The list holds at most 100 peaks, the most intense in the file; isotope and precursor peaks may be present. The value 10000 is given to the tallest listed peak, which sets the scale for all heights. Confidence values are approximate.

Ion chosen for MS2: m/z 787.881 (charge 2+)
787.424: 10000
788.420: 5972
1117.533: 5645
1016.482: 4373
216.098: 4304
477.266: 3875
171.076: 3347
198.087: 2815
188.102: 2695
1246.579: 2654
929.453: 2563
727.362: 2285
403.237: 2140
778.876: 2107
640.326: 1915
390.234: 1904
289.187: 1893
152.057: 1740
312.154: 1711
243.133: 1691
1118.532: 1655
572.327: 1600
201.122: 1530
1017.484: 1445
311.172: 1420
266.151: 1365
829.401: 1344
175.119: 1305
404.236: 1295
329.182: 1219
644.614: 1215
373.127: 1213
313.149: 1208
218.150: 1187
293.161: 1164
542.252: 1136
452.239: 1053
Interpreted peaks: [(218.150, "y2"), (289.187, "y3"), (390.234, "y4"), (477.266, "y5"), (640.326, "y6"), (727.362, "y7"), (929.453, "y9"), (1016.482, "y10"), (1117.533, "y11"), (1246.579, "y12"), (216.098, "b2"), (329.182, "b3"), (201.122, "y2-NH3"), (198.087, "b2-H2O"), (311.172, "b3-H2O"), (312.154, "b3-NH3"), (542.252, "b5-NH3"), (188.102, "a2"), (778.876, "prec-H2O++"), (243.133, "internal LE"), (1017.484, "y10 13C"), (1118.532, "y11 13C")]
Best candidate: QSLETSTTSYSTAAK, 99%
Bond coverage: 11 of 14
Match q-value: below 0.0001
Protein match: Rad50/SbcC-type AAA domain-containing protein (Rmet_2830, Q1LJH3)
Taxon: Cupriavidus metallidurans
Precursor neutral mass: 1573.747 Da

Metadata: Organism of origin: Cupriavidus metallidurans CH34. Sample conditions: medium: Tris-buffered mineral salt medium with sodium gluconate. Digestion protease: trypsin. The measurements used Orbitrap Exploris 480 as the mass spectrometer and HCD for fragmentation.